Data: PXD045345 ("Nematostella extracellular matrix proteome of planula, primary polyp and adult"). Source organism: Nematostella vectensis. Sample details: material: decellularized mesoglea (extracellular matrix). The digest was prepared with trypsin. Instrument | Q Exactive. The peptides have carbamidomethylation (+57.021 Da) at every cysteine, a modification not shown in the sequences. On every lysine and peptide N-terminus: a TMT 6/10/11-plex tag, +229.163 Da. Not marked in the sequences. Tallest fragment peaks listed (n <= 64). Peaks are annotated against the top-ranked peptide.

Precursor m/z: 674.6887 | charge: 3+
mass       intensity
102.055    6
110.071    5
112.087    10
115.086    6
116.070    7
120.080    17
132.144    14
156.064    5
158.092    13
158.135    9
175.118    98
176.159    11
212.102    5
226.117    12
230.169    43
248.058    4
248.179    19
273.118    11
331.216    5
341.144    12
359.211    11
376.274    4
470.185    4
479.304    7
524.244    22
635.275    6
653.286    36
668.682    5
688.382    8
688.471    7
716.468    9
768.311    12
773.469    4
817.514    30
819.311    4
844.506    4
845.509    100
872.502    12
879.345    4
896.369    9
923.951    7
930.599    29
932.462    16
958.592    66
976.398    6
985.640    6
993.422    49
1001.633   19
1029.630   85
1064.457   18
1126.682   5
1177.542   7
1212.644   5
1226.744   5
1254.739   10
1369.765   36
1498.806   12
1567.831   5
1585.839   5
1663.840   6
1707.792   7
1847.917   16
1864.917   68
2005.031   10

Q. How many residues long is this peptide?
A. It contains 13 residues.

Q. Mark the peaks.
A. E immonium (102.055), R-NH3 immonium (112.087), F immonium (120.080), y1-NH3 (158.092), y1 (175.118), int PQ (226.117), cleaved tag (230.169), y2-NH3 (273.118), a1 (331.216), int PQD (341.144), b1 (359.211), int PQDE (470.185), y4 (524.244), y5-H2O (635.275), y5 (653.286), precursor-H2O³⁺ (668.682), a2 (688.471), b2 (716.468), y6 (768.311), a3 (817.514), b3 (845.509), y7-NH3 (879.345), y7 (896.369), a4 (930.599), b4 (958.592), y8-NH3 (976.398), y8 (993.422), a5 (1001.633), b5 (1029.630), y9 (1064.457), b6 (1126.682), y10 (1177.542), a7 (1226.744), b7 (1254.739), b8 (1369.765), b9 (1498.806), b10-H2O (1567.831), b10 (1585.839), y12 (1663.840), b12 (1847.917)

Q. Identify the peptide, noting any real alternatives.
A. EKEIAPQDESFDR
How sure: very strong, 99%

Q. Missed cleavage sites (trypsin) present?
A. 1, on the C-terminal side of K2.

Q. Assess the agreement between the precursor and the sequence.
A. With a calculated m/z of 674.6897, the error comes to -1.4 ppm.